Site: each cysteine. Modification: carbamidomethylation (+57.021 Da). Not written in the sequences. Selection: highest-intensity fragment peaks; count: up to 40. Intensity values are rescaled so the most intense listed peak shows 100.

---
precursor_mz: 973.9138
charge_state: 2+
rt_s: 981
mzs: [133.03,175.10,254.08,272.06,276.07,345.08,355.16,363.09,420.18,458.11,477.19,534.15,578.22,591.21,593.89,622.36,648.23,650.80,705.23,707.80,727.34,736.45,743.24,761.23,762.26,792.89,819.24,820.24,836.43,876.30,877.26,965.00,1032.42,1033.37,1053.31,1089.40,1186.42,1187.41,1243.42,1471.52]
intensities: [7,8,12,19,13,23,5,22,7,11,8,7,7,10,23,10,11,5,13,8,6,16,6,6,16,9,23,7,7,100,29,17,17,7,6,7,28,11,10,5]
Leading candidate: DCSLGGGGGPGGVGGGGGGGGGGMR, 99%
Modifications: only the fixed ones | Precursor mass error: +0.6 ppm | Matched intensity: 90% | Cleavages seen: 19 of 24 | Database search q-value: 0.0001 | Organism: Drosophila melanogaster | Observed mass: 1945.813 Da
Peak assignments:
* 876.30 = y_12
* 877.26 = y_12 isotope
* 1186.42 = y_16
* 819.24 = y_11
* 593.89 = y_16 2+
* 345.08 = b_3-H2O or y_3-H2O
* 363.09 = y_3 or b_3
* 1032.42 = y_14
* 965.00 = prec-H2O 2+
* 736.45 = y_21 2+
* 762.26 = y_10
* 276.07 = b_2
* 705.23 = y_9
* 458.11 = b_4-H2O
* 648.23 = y_8
* 1187.41 = y_16 isotope
* 622.36 = y_17 2+
* 1243.42 = y_17
* 591.21 = y_7
* 792.89 = y_22 2+
* 477.19 = y_5
* 175.10 = y_1
* 707.80 = y_20 2+
* 534.15 = y_6
* 1033.37 = y_14 isotope
* 836.43 = y_23 2+
* 420.18 = y_4
* 1089.40 = y_15
* 820.24 = y_11 isotope
* 1053.31 = b_13-H2O
* 743.24 = b_9-H2O
* 761.23 = b_9
* 1471.52 = y_21
* 650.80 = y_18 2+

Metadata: Organisms in this study: Drosophila melanogaster and Homo sapiens. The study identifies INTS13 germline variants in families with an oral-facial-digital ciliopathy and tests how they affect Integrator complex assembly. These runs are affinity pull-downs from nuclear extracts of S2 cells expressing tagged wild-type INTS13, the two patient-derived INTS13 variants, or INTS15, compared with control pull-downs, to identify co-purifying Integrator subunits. Nuclear extracts, anti-FLAG agarose immunoprecipitation, S-Trap digestion with trypsin; nanoLC-MS/MS on C18 PepMap column, Orbitrap Fusion, positive mode top-speed DDA with ion-trap CID MS/MS, label free. Sample conditions: strain: S2. The digestion used trypsin. The measurements were made on Orbitrap Fusion. Expect fragment mass errors of up to 0.5 m/z.